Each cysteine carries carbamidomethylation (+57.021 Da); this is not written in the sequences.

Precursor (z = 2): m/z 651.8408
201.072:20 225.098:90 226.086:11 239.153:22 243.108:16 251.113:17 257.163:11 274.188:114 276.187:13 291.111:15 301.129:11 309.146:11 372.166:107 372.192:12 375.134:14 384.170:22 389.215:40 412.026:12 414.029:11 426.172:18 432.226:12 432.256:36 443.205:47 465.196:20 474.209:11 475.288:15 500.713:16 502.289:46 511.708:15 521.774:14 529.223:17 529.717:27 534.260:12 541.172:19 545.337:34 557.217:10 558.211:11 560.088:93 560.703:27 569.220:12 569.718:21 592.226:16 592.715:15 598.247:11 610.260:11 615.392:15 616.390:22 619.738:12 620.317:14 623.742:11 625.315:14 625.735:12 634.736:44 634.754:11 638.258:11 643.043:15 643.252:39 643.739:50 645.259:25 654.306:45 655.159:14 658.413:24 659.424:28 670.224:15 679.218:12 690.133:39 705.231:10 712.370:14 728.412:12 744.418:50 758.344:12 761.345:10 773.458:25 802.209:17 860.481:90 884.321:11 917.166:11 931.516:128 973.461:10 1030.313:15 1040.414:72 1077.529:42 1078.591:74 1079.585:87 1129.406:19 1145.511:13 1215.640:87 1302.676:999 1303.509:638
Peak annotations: 432.256 y(4) | 545.337 y(5) | 658.413 y(6) | 773.458 y(7) | 860.481 y(8) | 931.516 y(9) | 1078.591 y(10) | 1215.640 y(11) | 225.098 b(2) | 372.166 b(3) | 443.205 b(4) | 645.259 b(6) | 758.344 b(7) | 1302.676 precursor | 1079.585 y(10) M+1
Proposed peptide: SHFASDLLSLGR - confident
PTMs: none | Molecular formula: C57H91N17O18 | Share of listed intensity explained: 46% | Bonds covered: 8 of 11 | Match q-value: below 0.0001 | Protein: Tetratricopeptide TPR_2 repeat protein (Amuc_1716, B2UMH8) | Protein positions: 416-427 | Observed mass: 1301.667 Da | Order taken from the database: S9-R12

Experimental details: Sampled organism(s): Akkermansia muciniphila ATCC BAA-835. The sample: strain: ATCC BAA-835; treatment: monoculture; medium: BHI base medium; material: cell pellet; time: 24 h. The digest was prepared with trypsin. MS instrument: timsTOF Pro.